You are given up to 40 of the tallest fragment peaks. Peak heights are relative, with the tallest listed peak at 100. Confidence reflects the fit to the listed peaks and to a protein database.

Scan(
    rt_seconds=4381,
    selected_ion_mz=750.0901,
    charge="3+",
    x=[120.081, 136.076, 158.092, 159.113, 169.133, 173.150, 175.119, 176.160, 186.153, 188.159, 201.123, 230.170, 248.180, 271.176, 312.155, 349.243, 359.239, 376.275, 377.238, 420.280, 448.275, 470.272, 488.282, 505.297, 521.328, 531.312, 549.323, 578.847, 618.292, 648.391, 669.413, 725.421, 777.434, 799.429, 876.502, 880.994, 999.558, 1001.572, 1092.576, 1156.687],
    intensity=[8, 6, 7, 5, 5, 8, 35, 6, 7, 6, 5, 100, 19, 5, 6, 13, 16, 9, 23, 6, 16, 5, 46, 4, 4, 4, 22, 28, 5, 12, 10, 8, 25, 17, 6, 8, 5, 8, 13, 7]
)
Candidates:
1. [+229.1629]-FATVEVTDK[+229.1629]PVDEALR (0.99)
Chemical formula: C95[13C]8H168N22[15N]2O31
Share of listed intensity explained: 83%
Bond coverage: 11 of 15
Species: Mus musculus
Order not shown by the fragments: T7-D8, P10-D12, A14-L15
Peak assignments: 120.081 (immonium F), 158.092 (y1-NH3), 175.119 (y1), 201.123 (internal TV), 230.170 (intact tag), 271.176 (y2-NH3), 312.155 (internal PVD), 349.243 (a1), 359.239 (y3), 377.238 (b1), 420.280 (a2), 448.275 (b2), 470.272 (y4-H2O), 488.282 (y4), 521.328 (a3), 531.312 (b3-H2O), 549.323 (b3), 578.847 (y8²⁺), 648.391 (b4), 669.413 (internal DK[+229.1629]PV), 725.421 (b9²⁺), 777.434 (b5), 799.429 (y7), 876.502 (b6), 880.994 (b12²⁺), 1092.576 (b8), 1156.687 (y8)

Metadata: The sample was taken from Mus musculus. Sample conditions: material: liver. The protein sample was treated with trypsin for digestion. Spectrometer: Q Exactive HF.